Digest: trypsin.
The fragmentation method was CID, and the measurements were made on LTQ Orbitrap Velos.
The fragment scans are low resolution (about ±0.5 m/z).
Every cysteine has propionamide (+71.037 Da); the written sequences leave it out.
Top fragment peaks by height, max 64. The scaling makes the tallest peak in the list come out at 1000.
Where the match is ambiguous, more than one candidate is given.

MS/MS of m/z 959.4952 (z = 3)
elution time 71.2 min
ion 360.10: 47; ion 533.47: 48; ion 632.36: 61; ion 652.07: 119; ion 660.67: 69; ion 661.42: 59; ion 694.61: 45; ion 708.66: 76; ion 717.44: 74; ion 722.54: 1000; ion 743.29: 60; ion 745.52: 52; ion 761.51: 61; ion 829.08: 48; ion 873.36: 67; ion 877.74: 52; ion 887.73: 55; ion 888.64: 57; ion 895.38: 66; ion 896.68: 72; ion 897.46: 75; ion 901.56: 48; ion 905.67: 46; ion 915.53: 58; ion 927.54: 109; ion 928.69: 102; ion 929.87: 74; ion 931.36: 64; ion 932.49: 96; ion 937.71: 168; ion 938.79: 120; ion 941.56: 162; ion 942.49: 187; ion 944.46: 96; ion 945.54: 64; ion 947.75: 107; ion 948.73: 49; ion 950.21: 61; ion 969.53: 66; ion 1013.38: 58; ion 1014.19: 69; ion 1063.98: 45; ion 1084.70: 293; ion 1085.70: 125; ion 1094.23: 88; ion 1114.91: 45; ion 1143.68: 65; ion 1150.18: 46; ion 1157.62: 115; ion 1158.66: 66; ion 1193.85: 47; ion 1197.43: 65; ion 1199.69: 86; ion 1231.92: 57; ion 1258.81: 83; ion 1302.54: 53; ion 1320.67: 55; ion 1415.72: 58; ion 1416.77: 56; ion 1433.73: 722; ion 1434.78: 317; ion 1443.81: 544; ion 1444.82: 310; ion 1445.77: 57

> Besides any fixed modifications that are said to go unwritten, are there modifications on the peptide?
Modifications to report: none.

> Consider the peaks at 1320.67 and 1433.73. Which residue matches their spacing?
Between the peaks lies a gap of 113.06, matching leucine or isoleucine (L/I), for which the residue mass is 113.08.

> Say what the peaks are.
533.47: y5
632.36: y6 +V
745.52: y7 +L
1084.70: y11
1199.69: y12 +D
1443.81: y14 +PF
722.54: y14^2
1150.18: y22^2
1231.92: y23^2 +Y
1320.67: b12
1433.73: b13 +I
717.44: b13^2
969.53: y10-H2O
941.56: y18-H2O^2
652.07: b12-H2O^2
1415.72: b13-H2O
1085.70: y11+i
1434.78: b13+i
1444.82: y14+i

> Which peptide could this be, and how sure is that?
* LDDAYITANKNTIPFDPNGALVTSGIR, 0.99

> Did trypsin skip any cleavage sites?
Yes; the enzyme missed 1, after K10.